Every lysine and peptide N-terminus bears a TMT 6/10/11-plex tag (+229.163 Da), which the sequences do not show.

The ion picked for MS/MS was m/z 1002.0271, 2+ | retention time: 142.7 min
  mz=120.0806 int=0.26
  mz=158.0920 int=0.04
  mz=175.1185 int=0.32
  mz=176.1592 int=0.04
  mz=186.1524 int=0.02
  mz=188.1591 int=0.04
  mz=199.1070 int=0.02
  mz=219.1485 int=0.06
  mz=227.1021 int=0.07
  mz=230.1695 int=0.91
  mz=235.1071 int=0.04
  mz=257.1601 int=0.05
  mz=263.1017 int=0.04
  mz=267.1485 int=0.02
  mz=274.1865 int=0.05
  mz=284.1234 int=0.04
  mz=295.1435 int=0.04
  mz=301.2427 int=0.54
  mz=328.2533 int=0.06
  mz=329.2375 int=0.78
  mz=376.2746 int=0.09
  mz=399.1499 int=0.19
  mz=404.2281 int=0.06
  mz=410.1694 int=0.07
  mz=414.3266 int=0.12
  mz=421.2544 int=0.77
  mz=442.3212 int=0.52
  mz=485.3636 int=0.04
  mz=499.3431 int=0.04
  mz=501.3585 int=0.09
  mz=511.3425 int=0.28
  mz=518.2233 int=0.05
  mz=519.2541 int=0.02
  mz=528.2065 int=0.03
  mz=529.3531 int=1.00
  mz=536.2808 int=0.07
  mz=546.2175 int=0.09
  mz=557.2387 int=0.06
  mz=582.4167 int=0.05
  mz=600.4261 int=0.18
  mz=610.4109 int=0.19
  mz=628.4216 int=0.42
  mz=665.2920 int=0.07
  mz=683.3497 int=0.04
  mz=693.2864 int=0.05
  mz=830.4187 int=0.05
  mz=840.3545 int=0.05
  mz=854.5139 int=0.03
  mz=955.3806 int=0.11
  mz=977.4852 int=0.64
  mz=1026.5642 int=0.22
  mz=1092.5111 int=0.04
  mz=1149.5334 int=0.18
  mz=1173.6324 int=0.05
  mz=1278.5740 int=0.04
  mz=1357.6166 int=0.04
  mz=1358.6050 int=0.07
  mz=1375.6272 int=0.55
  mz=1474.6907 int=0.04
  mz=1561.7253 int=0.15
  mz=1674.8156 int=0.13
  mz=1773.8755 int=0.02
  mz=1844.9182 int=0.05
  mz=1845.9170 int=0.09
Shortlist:
- VISVPEGDFFFDFVR (99%)
Molecular formula: C94[13C]4H140N19[15N]O25 | Theoretical neutral mass: 2002.0403 Da | Mass error: -0.3 ppm | Share of listed intensity explained: 91% | Backbone bonds with an ion: 14 of 14 | From protein: Myosin-VIIa (ck, Q9V3Z6) | Protein positions: 1906-1920 | Measured neutral mass: 2002.040 Da | Order taken from the database: none
Peak labels:
immonium F	120.08
y1-NH3	158.09
y1	175.12
int(PE-CO)	199.11
int(PE)	227.10
tag ion	230.17
int(DF-CO)	235.11
y2-NH3	257.16
int(DF)	263.10
int(FF-CO)	267.15
y2	274.19
int(PEG)	284.12
int(FF)	295.14
a1	301.24
b1	329.24
int(PEGD)	399.15
y3-NH3	404.23
int(DFF)	410.17
a2	414.33
y3	421.25
b2	442.32
a3	501.36
b3-H2O	511.34
y4-NH3	519.25
b3	529.35
y4	536.28
int(PEGDF)	546.22
int(DFFF)	557.24
a4	600.43
b4-H2O	610.41
b4	628.42
y5	683.35
int(PEGDFF)	693.29
y6	830.42
b6	854.51
y7	977.49
b8	1026.56
y8	1092.51
y9	1149.53
b9	1173.63
y10	1278.57
y11-H2O	1357.62
y11-NH3	1358.61
y11	1375.63
y12	1474.69
y13	1561.73
y14	1674.82

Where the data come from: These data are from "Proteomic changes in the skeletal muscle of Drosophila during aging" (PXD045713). The origin of the sample is Drosophila melanogaster. Proteins were subjected to digestion with trypsin. Spectra were acquired by HCD fragmentation; the instrument was Orbitrap Fusion.